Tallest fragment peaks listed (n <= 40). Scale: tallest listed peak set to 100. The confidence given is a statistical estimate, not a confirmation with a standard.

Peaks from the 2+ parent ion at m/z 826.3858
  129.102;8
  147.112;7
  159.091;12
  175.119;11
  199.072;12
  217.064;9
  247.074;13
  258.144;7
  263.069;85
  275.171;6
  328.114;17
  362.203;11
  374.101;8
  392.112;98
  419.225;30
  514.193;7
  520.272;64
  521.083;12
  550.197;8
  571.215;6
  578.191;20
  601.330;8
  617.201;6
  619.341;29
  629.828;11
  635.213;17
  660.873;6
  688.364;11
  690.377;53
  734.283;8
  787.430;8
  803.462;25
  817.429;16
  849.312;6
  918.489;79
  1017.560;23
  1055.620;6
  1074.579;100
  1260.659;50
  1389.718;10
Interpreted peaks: 147.112 = y1, 275.171 = y2, 362.203 = y3, 419.225 = y4, 520.272 = y5, 619.341 = y6, 690.377 = y7, 803.462 = y8, 918.489 = y9, 1017.560 = y10, 1074.579 = y11, 1260.659 = y12, 263.069 = b2, 392.112 = b3, 578.191 = b4, 635.213 = b5, 734.283 = b6, 849.312 = b7, 129.102 = y1-H2O, 258.144 = y2-NH3, 601.330 = y6-H2O, 199.072 = b2-CH4SO, 328.114 = b3-CH4SO, 374.101 = b3-H2O, 514.193 = b4-CH4SO, 571.215 = b5-CH4SO, 617.201 = b5-H2O, 550.197 = a4, 159.091 = imm W
Assignment: M[Oxidation]DEWGVDIAVTGSQK 99%
Mods: oxidation on M1 | Formula: C70H110N18O26S | Monoisotopic mass: 1650.7559 Da | Precursor mass error: +0.7 ppm | Intensity explained: 88% | Backbone bonds with an ion: 13 of 14 | Protein match: L-aspartate--glyoxylate aminotransferase (bhcA, A1B8Z3)

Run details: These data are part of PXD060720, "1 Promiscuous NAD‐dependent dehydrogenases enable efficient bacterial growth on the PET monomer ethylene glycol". Biological source: Paracoccus denitrificans SD1. Digestion of the proteins employed trypsin. Peptides were fragmented with HCD and the spectra were recorded on Orbitrap Exploris 480.